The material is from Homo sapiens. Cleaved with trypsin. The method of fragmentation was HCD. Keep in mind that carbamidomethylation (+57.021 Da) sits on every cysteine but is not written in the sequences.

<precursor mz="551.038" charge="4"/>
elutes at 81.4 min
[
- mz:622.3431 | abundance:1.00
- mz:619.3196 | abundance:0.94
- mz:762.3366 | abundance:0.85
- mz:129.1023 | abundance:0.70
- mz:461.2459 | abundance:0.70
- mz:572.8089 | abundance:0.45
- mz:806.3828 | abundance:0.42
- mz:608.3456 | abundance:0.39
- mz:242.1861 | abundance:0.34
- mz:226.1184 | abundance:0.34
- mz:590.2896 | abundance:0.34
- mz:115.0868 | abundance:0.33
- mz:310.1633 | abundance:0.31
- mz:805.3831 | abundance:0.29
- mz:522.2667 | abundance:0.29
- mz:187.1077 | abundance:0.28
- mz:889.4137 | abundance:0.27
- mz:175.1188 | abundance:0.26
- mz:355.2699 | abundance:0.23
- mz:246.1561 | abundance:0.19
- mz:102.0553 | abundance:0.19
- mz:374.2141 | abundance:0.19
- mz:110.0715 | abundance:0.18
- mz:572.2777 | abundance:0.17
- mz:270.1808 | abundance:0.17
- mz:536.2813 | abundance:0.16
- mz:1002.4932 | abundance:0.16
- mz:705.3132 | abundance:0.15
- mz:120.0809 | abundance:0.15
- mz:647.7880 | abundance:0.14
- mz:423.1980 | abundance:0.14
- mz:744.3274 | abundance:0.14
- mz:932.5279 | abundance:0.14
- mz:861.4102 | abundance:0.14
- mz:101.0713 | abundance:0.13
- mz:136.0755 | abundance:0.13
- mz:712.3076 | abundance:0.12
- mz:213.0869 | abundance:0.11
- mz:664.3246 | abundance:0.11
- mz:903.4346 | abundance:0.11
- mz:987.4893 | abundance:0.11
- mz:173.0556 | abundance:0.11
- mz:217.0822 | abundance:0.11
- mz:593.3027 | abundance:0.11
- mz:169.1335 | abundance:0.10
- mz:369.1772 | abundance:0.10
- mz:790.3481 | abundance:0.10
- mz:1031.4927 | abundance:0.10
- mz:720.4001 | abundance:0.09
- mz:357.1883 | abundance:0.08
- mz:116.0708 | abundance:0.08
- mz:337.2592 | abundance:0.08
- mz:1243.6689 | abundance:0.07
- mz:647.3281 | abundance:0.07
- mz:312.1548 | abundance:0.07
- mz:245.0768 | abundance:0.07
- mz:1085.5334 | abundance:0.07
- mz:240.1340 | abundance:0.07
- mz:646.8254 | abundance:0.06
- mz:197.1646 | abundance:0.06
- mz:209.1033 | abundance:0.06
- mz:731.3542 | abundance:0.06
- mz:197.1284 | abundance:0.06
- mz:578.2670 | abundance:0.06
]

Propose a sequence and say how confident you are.
1. LKLPNQTHPDVPVGDESQAR, 0.99

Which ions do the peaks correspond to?
101.0713 [imm Q], 102.0553 [imm E], 110.0715 [imm H], 169.1335 [b3-H2O++], 173.0556 [GD internal], 175.1188 [y1], 197.1284 [VP internal], 213.0869 [PD internal], 217.0822 [ES internal], 242.1861 [b2], 245.0768 [DE internal], 246.1561 [y2], 312.1548 [PDV internal], 337.2592 [b3-H2O], 355.2699 [b3], 357.1883 [y3-NH3], 369.1772 [PVGD internal], 374.2141 [y3], 461.2459 [y4], 572.2777 [y5-H2O], 572.8089 [b10++], 578.2670 [y11-NH3++], 590.2896 [y5], 622.3431 [b11++], 705.3132 [y6], 720.4001 [b13++], 744.3274 [y7-H2O], 762.3366 [y7], 861.4102 [y8], 932.5279 [b8], 1243.6689 [b11]

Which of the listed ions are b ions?
b2, b3, b8, b10, b11 and b13.